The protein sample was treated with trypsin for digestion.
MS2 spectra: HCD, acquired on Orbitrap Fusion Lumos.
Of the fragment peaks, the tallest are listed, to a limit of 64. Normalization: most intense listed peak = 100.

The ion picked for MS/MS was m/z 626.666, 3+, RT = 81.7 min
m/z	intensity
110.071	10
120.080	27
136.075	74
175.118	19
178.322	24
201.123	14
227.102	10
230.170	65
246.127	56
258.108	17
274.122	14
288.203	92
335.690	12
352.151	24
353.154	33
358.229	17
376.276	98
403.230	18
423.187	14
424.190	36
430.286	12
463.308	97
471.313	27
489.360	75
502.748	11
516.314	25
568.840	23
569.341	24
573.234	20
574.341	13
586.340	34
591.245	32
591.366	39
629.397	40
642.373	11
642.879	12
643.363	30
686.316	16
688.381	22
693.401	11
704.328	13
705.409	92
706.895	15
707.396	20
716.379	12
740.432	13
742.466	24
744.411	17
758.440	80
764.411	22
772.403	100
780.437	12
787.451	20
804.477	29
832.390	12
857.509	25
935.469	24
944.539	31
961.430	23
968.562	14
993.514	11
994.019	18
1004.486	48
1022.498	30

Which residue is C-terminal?
Lysine (K).

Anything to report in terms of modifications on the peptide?
Yes, list carbamidomethylation on C1 and a TMT 6/10/11-plex tag on K14.

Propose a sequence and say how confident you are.
C[Carbamidomethyl]ITDTLQELVNQSK[TMT6plex]
Estimated probability: 99%

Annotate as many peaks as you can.
mz,ion
230.17,whole tag
246.13,a2
274.12,b2
376.28,y1
463.31,y2
573.23,b5-H2O
574.34,y3-NH3
591.25,b5
591.37,y3
686.32,b6-H2O
688.38,y4-NH3
704.33,b6
705.41,y4
787.45,y5-NH3
804.48,y5
832.39,b7
961.43,b8

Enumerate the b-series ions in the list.
b2, b5, b6, b7 and b8.

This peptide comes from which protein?
Nuclear pore complex protein Nup155 (NUP155, O75694), residues 974 to 987.